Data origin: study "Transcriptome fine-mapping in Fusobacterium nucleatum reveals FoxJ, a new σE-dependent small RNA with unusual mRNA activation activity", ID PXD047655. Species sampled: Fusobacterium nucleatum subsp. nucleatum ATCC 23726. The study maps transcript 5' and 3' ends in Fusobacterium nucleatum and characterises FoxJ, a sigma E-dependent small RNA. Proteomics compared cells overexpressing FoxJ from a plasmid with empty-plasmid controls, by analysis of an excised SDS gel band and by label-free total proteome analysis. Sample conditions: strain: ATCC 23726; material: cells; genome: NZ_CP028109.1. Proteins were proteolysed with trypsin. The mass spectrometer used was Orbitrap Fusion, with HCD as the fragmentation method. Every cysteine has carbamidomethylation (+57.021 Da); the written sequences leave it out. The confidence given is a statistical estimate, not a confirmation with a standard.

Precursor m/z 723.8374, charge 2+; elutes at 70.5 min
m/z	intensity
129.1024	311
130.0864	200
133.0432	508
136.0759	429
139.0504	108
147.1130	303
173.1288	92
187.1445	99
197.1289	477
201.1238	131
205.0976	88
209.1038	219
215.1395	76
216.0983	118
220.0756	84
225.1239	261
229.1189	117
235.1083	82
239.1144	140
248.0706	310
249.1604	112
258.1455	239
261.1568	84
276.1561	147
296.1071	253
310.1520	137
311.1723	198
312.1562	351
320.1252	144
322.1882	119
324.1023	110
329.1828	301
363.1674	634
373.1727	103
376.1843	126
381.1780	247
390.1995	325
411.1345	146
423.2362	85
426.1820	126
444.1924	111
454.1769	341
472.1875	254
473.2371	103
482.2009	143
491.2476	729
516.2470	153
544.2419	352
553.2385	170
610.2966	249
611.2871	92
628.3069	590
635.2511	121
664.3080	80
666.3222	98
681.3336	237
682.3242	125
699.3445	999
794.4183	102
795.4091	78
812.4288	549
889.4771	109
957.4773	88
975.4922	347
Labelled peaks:
129.1024 → y1-H2O
130.0864 → y1-NH3
133.0432 → immonium C(cam)
136.0759 → immonium Y
147.1130 → y1
173.1288 → internal-IS-CO
197.1289 → a2
201.1238 → internal-IS
209.1038 → internal-AH
216.0983 → internal-TN
220.0756 → internal-SC-CO
225.1239 → b2
239.1144 → internal-HT
248.0706 → internal-SC
258.1455 → y2-H2O
276.1561 → y2
296.1071 → internal-CY-CO
310.1520 → internal-AHT
312.1562 → b3
322.1882 → internal-IAH
324.1023 → internal-CY
373.1727 → y3-NH3
390.1995 → y3
411.1345 → internal-SCY
423.2362 → internal-IAHT
444.1924 → a4
454.1769 → b4-H2O
472.1875 → b4
473.2371 → y4-H2O
482.2009 → internal-HTNE
491.2476 → y4
610.2966 → y5-H2O
628.3069 → y5
635.2511 → b5
681.3336 → y6-H2O
682.3242 → y6-NH3
699.3445 → y6
794.4183 → y7-H2O
795.4091 → y7-NH3
812.4288 → y7
957.4773 → y8-H2O
975.4922 → y8
Call: [Gln->pyro-Glu]-QISCYIAHTNEK
Assignment confidence: 0.99
Alternatives: none close
Mods: cyclisation to pyroglutamate on the N-terminus
Calculated mass: 1445.6609 Da
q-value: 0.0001
Species: Fusobacterium nucleatum
Order not fixed by the main ion series: Q1-I2